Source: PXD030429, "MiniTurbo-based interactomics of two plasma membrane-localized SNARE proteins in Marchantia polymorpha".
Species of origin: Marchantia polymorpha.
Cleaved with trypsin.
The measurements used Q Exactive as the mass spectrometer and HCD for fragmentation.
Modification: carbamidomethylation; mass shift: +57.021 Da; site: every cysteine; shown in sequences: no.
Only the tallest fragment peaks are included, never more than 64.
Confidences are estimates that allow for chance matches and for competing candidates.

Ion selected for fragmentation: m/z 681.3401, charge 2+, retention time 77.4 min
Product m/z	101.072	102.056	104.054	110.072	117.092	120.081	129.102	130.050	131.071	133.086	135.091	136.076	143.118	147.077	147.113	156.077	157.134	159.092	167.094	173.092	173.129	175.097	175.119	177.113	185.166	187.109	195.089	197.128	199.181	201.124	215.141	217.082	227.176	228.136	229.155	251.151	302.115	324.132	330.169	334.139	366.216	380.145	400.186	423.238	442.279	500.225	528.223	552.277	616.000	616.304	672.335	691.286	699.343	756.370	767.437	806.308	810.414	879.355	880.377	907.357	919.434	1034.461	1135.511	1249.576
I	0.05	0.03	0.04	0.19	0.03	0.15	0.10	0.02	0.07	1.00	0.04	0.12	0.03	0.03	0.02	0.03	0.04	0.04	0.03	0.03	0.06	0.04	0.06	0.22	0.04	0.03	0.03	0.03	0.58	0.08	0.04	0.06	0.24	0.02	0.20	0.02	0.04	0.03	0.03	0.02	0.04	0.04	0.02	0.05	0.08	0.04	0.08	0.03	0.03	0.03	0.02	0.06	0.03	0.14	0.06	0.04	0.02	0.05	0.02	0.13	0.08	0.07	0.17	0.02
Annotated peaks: [(229.155, "y2"), (366.216, "y3"), (423.238, "y4"), (552.277, "y5"), (699.343, "y6"), (756.370, "y7"), (919.434, "y8"), (1034.461, "y9"), (1135.511, "y10"), (227.176, "b2"), (810.414, "b7"), (199.181, "a2"), (672.335, "precursor-H2O^2+"), (167.094, "int(GH-CO)"), (195.089, "int(GH)"), (197.128, "int(LT-H2O)"), (215.141, "int(LT)"), (217.082, "int(TD)"), (324.132, "int(EGH)"), (330.169, "int(LTD)"), (334.139, "int(GFE)"), (380.145, "int(TDY)"), (102.056, "immonium E"), (110.072, "immonium H"), (120.081, "immonium F"), (136.076, "immonium Y")]
Likeliest peptide: ILTDYGFEGHPL (secure, 99%)
Modifications: none
Calculated mass: 1360.6663 Da
Matched intensity: 47%
Backbone bonds with an ion: 9 of 11
Taxon: Marchantia polymorpha
Stretches of unproven order: P11-L12